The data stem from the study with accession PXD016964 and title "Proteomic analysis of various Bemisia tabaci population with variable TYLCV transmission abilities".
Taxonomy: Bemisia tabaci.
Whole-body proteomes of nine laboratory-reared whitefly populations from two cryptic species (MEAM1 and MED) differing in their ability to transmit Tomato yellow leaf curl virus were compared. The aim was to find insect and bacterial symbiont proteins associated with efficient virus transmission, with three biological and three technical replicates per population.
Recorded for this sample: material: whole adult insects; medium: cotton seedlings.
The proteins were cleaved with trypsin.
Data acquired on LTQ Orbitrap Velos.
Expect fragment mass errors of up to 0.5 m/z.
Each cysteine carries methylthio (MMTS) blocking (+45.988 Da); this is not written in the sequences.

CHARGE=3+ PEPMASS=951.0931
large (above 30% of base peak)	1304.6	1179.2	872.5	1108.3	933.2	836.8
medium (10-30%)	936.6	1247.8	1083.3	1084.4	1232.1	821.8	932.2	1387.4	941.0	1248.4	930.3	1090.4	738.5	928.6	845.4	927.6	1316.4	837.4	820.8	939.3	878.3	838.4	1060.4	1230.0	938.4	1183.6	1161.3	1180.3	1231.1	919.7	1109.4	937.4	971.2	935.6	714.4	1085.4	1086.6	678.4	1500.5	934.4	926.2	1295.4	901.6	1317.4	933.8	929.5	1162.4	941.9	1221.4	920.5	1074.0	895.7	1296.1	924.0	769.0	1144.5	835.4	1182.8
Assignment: NTESTEESTEAPEEEELTMDIEIPK
Estimated confidence: 90%
Monoisotopic mass: 2850.2488 Da | Intensity explained: 33% | Source protein: Dynamin-type G domain-containing protein (BEMITA_LOCUS6268, A0A9P0F0W2)
Peak labels: b23(2+) (1304.6) | b11 (1179.2) | y15(2+) (872.5) | b10 (1108.3) | y14(2+) (836.8) | b10-18 (1090.4) | y7 (845.4) | b8 (878.3) | b21(2+) (1183.6) | b11-18 (1161.3) | b11 13C (1180.3) | b10 13C (1109.4) | y6 (714.4) | b11-18 13C (1162.4)